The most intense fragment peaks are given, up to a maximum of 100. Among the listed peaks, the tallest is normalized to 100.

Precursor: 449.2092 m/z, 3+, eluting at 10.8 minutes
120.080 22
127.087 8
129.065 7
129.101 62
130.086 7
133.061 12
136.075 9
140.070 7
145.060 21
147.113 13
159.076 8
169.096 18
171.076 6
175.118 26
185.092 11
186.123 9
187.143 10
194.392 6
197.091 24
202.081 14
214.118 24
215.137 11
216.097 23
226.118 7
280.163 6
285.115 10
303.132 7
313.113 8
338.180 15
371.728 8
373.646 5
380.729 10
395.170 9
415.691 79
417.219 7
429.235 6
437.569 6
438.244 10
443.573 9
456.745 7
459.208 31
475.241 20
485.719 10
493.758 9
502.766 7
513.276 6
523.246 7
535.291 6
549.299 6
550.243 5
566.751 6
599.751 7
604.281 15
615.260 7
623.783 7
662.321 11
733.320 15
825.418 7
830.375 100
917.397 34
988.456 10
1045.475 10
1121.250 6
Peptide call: VNSGASPEEHYR (confident, 99%)
Modifications: none
Elemental formula: C56H84N18O21
Calculated monoisotopic mass: 1344.6058 Da
Mass error: -0.1 ppm
Explained intensity: 59%
Backbone bonds with an ion: 11 of 11
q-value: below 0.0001
Stretches of unproven order: none
Annotated peaks:
175.118	y1
338.180	y2
475.241	y3
604.281	y4
733.320	y5
830.375	y6
415.691	y6(2+)
917.397	y7
459.208	y7(2+)
988.456	y8
1045.475	y9
566.751	y10(2+)
623.783	y11(2+)
214.118	b2
485.719	y8-H2O(2+)
615.260	y11-NH3(2+)
197.091	b2-NH3
186.123	a2
129.065	int. GA
145.060	int. SG
159.076	int. AS
185.092	int. SP
202.081	int. NS
216.097	int. SGA
136.075	immonium Y

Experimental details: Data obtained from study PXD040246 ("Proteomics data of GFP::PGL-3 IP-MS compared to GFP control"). Sample organism: Caenorhabditis elegans. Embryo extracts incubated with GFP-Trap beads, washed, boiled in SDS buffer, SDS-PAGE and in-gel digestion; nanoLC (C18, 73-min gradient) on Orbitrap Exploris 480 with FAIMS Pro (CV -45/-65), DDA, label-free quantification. Experimental condition: material: embryos; treatment: heat stress (26 °C); extract: GFP-Trap immunoprecipitation. Proteolysis was carried out with trypsin. Mass spectrometer: Orbitrap Exploris 480. Fragmentation method: HCD.